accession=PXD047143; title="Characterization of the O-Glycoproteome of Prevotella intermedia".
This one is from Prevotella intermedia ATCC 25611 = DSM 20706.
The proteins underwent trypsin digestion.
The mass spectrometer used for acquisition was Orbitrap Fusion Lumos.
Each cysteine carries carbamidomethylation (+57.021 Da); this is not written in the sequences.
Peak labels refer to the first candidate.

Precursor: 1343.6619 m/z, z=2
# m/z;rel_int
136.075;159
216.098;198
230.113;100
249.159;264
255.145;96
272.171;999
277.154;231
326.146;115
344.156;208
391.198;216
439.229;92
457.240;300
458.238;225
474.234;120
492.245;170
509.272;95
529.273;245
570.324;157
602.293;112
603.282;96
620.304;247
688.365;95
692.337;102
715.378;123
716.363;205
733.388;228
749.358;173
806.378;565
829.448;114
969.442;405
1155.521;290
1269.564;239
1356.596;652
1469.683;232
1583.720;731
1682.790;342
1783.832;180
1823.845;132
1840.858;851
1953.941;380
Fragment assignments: no ion series assigned
First choice: unidentified